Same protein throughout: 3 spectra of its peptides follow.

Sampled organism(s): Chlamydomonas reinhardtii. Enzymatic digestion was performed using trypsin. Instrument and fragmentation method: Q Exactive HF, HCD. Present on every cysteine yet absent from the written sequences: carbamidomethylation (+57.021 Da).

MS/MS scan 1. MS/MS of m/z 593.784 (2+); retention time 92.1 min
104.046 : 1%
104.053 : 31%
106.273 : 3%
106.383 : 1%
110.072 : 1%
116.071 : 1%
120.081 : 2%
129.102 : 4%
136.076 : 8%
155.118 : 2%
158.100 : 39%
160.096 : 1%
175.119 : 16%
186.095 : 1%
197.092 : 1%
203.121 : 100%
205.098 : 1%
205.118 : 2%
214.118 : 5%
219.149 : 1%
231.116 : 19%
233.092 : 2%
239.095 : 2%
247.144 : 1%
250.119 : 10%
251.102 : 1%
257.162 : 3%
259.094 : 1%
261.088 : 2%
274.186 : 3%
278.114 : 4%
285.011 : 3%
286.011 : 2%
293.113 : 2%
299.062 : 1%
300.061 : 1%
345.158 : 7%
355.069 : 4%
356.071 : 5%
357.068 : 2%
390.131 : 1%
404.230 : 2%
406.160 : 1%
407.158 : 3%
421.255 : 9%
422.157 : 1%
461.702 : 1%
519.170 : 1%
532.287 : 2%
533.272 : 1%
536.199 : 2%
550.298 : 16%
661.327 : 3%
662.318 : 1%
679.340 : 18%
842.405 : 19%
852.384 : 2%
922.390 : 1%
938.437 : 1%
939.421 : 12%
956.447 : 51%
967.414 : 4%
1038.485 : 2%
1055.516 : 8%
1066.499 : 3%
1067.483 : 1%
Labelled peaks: 104.053: immonium M; 120.081: immonium F; 136.076: immonium Y; 175.119: y1; 203.121: a2; 214.118: VN internal; 219.149: FV-CO internal; 231.116: b2; 247.144: FV internal; 250.119: NY-CO internal; 257.162: y2-NH3; 259.094: EE internal; 274.186: y2; 278.114: NY internal; 293.113: YE internal; 345.158: b3; 404.230: y3-NH3; 406.160: EEF internal; 407.158: NYE internal; 421.255: y3; 422.157: YEE internal; 532.287: y4-H2O; 533.272: y4-NH3; 536.199: NYEE internal; 550.298: y4; 661.327: y5-H2O; 662.318: y5-NH3; 679.340: y5; 842.405: y6; 938.437: y7-H2O; 939.421: y7-NH3; 956.447: y7; 1038.485: y8-NH3; 1055.516: y8
Top hit: MVNYEEFVR
Reliability: very strong, 99%
Lower-ranked matches: nothing close

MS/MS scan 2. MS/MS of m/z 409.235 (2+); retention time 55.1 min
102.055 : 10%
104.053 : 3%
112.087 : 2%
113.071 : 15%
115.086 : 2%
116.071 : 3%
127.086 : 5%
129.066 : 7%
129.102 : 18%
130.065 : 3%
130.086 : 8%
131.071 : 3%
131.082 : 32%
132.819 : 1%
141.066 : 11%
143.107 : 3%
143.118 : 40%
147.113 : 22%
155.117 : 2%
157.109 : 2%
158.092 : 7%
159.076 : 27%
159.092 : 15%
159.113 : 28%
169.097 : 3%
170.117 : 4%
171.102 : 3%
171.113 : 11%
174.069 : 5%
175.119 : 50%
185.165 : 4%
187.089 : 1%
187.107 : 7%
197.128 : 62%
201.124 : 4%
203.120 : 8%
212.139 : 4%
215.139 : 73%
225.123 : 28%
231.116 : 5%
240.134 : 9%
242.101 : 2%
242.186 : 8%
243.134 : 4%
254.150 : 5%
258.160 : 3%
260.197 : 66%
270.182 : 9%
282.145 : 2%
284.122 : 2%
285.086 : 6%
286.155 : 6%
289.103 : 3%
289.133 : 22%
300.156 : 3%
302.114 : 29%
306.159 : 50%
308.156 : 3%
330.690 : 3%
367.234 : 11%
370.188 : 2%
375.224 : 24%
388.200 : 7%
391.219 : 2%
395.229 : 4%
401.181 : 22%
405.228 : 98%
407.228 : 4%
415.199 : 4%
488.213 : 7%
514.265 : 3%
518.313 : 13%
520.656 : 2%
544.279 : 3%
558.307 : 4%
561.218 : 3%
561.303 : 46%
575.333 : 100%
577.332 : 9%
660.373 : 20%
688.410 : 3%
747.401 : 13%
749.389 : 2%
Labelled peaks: 102.055: a1; 104.053: immonium M; 112.087: immonium R-NH3; 143.118: LG-CO internal; 157.109: y1-H2O; 158.092: y1-NH3; 171.113: LG internal; 175.119: y1; 203.120: VM-CO internal; 215.139: a2; 225.123: b2-H2O; 231.116: VM internal; 243.134: b2; 270.182: GLV internal; 282.145: b3-H2O; 289.133: y2-NH3; 300.156: b3; 306.159: y2; 388.200: y3-NH3; 395.229: b4-H2O; 405.228: y3; 518.313: y4; 558.307: y5-NH3; 575.333: y5; 688.410: y6
Top hit: ELGLVMR
Reliability: very strong, 99%
Lower-ranked matches: nothing close

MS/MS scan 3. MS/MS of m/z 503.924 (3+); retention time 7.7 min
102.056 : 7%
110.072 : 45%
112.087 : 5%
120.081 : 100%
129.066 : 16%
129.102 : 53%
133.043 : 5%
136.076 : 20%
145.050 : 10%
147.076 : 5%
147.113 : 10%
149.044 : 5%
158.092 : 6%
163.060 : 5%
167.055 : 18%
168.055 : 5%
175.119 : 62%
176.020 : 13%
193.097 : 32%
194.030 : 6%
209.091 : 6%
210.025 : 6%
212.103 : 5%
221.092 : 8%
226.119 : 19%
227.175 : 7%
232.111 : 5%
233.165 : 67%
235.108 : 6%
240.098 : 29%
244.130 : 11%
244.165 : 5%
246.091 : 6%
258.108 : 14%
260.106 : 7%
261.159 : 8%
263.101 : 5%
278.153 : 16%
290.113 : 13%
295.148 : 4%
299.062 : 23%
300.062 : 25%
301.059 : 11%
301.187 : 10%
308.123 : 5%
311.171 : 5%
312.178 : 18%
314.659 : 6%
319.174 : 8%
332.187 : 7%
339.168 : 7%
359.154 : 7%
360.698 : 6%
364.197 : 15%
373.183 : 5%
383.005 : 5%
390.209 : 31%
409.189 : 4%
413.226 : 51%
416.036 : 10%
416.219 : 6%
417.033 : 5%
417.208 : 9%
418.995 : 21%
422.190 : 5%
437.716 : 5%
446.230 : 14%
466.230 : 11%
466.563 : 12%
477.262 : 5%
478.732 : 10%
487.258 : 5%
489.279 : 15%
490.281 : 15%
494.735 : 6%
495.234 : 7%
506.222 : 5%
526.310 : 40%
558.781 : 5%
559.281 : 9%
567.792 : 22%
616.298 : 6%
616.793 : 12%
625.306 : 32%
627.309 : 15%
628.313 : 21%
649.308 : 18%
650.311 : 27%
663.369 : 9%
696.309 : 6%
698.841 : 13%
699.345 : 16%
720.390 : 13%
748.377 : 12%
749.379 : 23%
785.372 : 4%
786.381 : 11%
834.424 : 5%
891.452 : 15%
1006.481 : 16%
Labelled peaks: 110.072: immonium H; 112.087: immonium R-NH3; 120.081: immonium F; 158.092: y1-NH3; 175.119: y1; 233.165: a2; 235.108: FD-CO internal; 244.130: b4-NH3++; 261.159: b2; 263.101: FD internal; 295.148: y2-NH3; 312.178: y2; 332.187: y5++; 359.154: DKD internal; 360.698: y6++; 413.226: y3; 417.208: y11+++; 437.716: y8-NH3++; 446.230: y8++; 466.230: y12+++; 466.563: y12+++ iso1; 487.258: b4-NH3; 494.735: y9-H2O++; 495.234: y9-NH3++; 506.222: FDKD internal; 526.310: y4; 558.781: y10-H2O++; 559.281: y10-NH3++; 567.792: y10++; 616.298: y11-H2O++; 616.793: y11-NH3++; 625.306: y11++; 663.369: y5; 698.841: y12++; 699.345: y12++ iso1; 720.390: y6; 891.452: y8; 1006.481: y9
Top hit: LFDKDGNGHITHR
Reliability: very strong, 99%
Lower-ranked matches: nothing close

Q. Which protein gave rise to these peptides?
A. EF-hand domain-containing protein (CHLRE_03g178350v5, A0A2K3DXK0).

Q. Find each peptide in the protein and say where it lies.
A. LFDKDGNGHITHR (26-38), ELGLVMR (39-45), MVNYEEFVR (144-152).

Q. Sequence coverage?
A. Of the 157 residues in the protein, the peptides cover 29, or 18%.